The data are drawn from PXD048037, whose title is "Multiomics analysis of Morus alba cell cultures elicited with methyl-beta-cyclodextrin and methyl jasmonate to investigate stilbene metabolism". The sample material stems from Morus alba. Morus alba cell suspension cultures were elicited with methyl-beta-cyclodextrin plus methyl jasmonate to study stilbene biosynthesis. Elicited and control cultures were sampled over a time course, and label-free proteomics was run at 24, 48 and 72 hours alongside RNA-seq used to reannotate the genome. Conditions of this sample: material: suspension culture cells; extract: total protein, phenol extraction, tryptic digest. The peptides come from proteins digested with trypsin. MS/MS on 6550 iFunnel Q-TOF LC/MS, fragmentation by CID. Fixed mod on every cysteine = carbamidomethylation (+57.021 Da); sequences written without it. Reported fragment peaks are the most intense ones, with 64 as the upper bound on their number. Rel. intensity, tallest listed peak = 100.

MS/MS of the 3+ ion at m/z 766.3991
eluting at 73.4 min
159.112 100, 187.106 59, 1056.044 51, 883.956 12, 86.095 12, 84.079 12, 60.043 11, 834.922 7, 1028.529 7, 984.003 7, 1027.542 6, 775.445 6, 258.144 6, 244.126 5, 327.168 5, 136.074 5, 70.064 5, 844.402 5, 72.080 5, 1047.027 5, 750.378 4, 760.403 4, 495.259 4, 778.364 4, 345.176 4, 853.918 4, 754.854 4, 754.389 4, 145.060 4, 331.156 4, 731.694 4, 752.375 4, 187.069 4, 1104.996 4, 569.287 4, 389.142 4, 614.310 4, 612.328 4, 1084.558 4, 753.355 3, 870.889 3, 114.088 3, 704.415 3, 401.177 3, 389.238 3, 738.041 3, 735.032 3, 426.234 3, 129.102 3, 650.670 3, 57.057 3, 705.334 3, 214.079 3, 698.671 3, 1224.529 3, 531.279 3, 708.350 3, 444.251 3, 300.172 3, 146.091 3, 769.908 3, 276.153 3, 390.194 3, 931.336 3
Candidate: SVGSSLVEEDKYDLATTLLEK (almost certain)
Modifications: none | Calculated mass: 2296.1686 Da | Mass error: +3.0 ppm | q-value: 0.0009 | Protein: Phosphoglycerate kinase (L484_003013, W9QWX1) | Protein positions: 237-257 | Observed mass: 2296.175 Da | Cleavage: one end was not made by the enzyme | Residues whose order the peaks leave open: S1-V2, S5-L6, V7-E8, E9-D13, T16-L18, E20-K21
Fragment ions: 276.15 -> y2, 389.24 -> y3, 704.42 -> y6, 775.45 -> y7, 769.91 -> y13(2+), 883.96 -> y15(2+), 984.00 -> y17(2+), 1027.54 -> y18(2+), 1056.04 -> y19(2+), 187.11 -> b2, 244.13 -> b3, 331.16 -> b4, 531.28 -> b6, 705.33 -> b13(2+), 129.10 -> y1-18, 258.14 -> y2-18, 1047.03 -> y19-18(2+), 612.33 -> b7-18, 753.36 -> b14-17(2+), 159.11 -> a2, 760.40 -> precursor-18(3+), 145.06 -> internal-GS, 345.18 -> internal-GSSL, 60.04 -> Imm-S, 72.08 -> Imm-V, 84.08 -> Imm-K-17, 86.10 -> Imm-L/I, 136.07 -> Imm-Y